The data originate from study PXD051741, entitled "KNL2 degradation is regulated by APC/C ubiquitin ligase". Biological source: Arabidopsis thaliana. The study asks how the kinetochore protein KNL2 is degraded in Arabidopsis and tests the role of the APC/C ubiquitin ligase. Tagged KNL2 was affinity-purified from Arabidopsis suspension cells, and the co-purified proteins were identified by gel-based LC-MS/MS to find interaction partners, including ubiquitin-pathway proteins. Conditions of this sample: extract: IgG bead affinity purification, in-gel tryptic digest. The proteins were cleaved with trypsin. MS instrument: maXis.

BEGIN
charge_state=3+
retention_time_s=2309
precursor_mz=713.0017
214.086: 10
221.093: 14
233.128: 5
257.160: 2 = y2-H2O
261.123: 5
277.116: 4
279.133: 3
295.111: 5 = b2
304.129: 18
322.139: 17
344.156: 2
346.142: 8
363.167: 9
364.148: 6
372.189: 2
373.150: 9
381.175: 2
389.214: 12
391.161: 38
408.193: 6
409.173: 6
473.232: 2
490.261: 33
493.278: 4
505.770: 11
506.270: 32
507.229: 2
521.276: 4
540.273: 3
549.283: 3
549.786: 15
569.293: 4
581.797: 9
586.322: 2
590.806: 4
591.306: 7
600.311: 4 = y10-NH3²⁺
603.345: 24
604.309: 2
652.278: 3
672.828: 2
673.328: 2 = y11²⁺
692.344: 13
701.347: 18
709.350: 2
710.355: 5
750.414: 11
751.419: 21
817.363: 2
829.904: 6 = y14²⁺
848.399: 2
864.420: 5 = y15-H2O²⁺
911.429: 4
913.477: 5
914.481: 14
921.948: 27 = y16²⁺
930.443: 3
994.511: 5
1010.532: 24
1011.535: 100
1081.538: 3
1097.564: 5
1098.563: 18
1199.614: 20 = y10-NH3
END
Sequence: FM(+15.99)PSPTDEEAHQLSYLQK
Probability correct: 0.60
Competing matches: another sequence or form (confidence 0.40)